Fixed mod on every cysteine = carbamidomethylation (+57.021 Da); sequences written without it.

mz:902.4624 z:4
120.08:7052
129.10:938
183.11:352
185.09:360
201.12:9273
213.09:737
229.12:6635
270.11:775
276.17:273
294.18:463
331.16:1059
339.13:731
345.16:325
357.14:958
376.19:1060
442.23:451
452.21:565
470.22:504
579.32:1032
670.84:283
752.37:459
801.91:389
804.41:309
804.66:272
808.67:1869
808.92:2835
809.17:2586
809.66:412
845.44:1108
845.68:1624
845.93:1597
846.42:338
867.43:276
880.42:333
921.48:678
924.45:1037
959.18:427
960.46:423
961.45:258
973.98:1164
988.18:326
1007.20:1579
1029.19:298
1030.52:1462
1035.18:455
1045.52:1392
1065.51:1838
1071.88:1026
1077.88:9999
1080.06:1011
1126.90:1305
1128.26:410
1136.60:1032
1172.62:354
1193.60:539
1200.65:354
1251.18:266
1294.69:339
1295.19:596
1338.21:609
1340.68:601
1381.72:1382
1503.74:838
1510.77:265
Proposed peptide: DLFPDGSISSSTKLVLVNMVYFKGQWDREFK - 99%
Mods: none; Molecular formula: C166H252N40O48S; Calculated mass: 3605.8228 Da; Mass error: -0.7 ppm; Intensity explained: 90%; Protein: Serpin B13 (SERPINB13, Q9UIV8); Measured neutral mass: 3605.820 Da; Order not fixed by the main ion series: D1-L2, G24-Q25, W26-D27, R28-E29, F30-K31
Explained peaks:
mz,ion
1077.88,y28+++
201.12,a2
120.08,immonium F
229.12,b2
808.92,y28++++ M+1
809.17,y28++++ M+2
808.67,y28++++
1065.51,y8
845.68,y29++++ M+1
845.93,y29++++ M+2
1007.20,y26+++
1030.52,y16++
1045.52,y27+++
1381.72,y23++
1126.90,y29+++
973.98,y15++
845.44,y29++++
376.19,b3
924.45,y14++
579.32,y4
1136.60,y18++
1080.06,y17++
357.14,internal PDGS
129.10,y1-H2O
1503.74,y11
270.11,internal PDG
213.09,internal PD
921.48,y23+++
1338.21,y22++
1340.68,y10
1295.19,y21++ M+1
1193.60,y9
470.22,internal PDGSI
294.18,y2
752.37,y11++
959.18,y24+++
801.91,y12++
185.09,internal PD-CO
1200.65,y19++
1294.69,y21++
880.42,y6
988.18,y25+++
345.16,internal VNM
670.84,y10++
867.43,y13++
276.17,y2-H2O
1251.18,y20++

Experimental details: Species of origin: Homo sapiens. Peptides were produced with trypsin as the protease. The fragments were produced by HCD.